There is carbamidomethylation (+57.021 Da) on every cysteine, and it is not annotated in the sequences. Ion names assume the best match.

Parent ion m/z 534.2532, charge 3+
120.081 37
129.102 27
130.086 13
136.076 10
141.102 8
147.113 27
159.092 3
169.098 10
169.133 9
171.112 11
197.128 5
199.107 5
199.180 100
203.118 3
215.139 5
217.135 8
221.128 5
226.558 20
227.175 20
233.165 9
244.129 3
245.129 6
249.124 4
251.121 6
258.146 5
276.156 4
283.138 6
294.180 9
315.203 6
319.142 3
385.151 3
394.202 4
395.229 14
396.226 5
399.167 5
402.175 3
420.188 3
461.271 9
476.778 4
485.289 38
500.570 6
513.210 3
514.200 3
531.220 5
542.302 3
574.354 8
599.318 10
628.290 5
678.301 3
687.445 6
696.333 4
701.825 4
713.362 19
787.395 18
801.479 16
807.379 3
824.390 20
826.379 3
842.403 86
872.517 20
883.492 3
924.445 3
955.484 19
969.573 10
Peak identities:
m/z 147.113: y1
m/z 276.156: y2
m/z 787.395: y6
m/z 394.202: y6^2+
m/z 628.290: y10^2+
m/z 701.825: y11^2+
m/z 500.570: y12^3+
m/z 199.107: b2
m/z 129.102: y1-H2O
m/z 130.086: y1-NH3
m/z 258.146: y2-H2O
m/z 171.112: a2
m/z 120.081: imm F
m/z 159.092: imm W
Candidates: {"TPFMEAHPDWIEK": 0.99}
Precursor error: -0.9 ppm
Share of listed intensity explained: 22%
Bonds covered: 6 of 12
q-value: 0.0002
Protein: Glycosyl hydrolase-like 10 domain-containing protein (Ferpe_1019, H9UC85)
Species: Fervidobacterium pennivorans
Neutral mass: 1599.738 Da
Stretches of unproven order: M4-H7, P8-I11
Probable second peptide in the scan: LIENGFTFK, 2+, precursor 534.79. Ions: b2 227.175, y2 294.180, y3 395.229, y5 599.318, y6 713.362, y7 842.403, y8 955.484

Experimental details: Source species: Fervidobacterium pennivorans DSM 9078. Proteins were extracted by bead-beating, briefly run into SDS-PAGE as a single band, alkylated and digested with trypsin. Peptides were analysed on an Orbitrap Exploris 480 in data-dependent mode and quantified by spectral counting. The sample: strain: DSM 9078; genome: CP003260. The peptides come from proteins digested with trypsin. MS instrument: Orbitrap Exploris 480.